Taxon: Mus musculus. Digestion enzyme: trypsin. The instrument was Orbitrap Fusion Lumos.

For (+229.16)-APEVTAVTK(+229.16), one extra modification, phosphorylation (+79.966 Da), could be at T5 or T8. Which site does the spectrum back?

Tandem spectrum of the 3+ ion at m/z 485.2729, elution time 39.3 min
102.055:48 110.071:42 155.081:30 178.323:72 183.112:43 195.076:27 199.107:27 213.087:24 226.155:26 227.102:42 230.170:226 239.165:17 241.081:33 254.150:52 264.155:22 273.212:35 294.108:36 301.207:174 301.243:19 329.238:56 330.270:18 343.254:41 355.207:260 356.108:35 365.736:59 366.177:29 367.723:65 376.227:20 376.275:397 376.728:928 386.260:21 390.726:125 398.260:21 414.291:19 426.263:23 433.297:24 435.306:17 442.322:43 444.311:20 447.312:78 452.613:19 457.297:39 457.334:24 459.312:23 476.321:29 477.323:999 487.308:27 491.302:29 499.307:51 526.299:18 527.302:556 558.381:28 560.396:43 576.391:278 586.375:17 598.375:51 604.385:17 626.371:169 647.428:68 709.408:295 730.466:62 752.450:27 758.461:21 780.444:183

The peptide is (+229.16)-APEVT(+79.97)AVTK(+229.16), with the modification on T5. Judged by y2 at 477.323, y3 at 576.391 and y4 at 647.428, the fit is to T5 and not to T8.

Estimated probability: 99%
Peak assignments:
  102.06 imm(E)
  199.11 internal PE-CO
  227.10 internal PE
  230.17 intact tag
  239.17 y2^2
  273.21 a1
  301.21 b1
  365.74 y5-H3PO4^2
  376.28 y1
  398.26 b2
  452.61 prec-H3PO4^3
  459.31 y2-H2O
  477.32 y2
  499.31 a3
  527.30 b3
  558.38 y3-H2O
  576.39 y3
  598.38 a4
  626.37 b4
  647.43 y4
  709.41 b5-H3PO4
  730.47 y5-H3PO4
  780.44 b6-H3PO4